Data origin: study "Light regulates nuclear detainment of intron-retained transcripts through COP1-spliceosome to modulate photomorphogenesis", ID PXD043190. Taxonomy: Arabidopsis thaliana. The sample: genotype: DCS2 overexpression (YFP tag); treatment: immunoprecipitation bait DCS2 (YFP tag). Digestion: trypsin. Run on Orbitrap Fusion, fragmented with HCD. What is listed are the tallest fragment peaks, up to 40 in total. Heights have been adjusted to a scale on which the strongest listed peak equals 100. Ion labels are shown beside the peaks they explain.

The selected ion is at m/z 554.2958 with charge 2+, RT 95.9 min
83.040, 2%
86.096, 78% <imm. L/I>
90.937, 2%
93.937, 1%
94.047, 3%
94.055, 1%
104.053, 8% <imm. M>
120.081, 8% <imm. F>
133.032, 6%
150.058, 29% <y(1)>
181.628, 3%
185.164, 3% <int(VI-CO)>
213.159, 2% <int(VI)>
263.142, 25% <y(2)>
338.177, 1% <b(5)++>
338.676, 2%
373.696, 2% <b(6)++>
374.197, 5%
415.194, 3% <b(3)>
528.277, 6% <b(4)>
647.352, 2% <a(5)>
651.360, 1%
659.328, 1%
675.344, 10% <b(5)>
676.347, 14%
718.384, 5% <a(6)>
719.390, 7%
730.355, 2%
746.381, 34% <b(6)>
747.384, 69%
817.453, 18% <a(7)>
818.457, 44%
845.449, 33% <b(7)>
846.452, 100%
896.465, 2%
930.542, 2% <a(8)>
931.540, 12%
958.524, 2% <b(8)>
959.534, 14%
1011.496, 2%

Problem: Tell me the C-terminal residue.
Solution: Methionine, i.e. M.

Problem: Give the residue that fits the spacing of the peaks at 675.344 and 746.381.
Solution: The match is alanine (A): gap 71.037, residue mass 71.037.

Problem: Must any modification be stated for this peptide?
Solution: Modifications to report: none.

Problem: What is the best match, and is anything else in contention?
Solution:
- REEIFAVIM (secure)

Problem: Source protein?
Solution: Large ribosomal subunit protein bL21c (RPL21, P51412), residues 97 to 105; the same sequence is also encoded elsewhere (other genes: 3).

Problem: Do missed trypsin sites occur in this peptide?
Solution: The number of missed sites is 1: after R1.

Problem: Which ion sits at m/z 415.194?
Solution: You are looking at b(3) at m/z 415.194, which corresponds to the first 3 residues (REE), charge 1+.

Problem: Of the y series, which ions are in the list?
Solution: y1 and y2.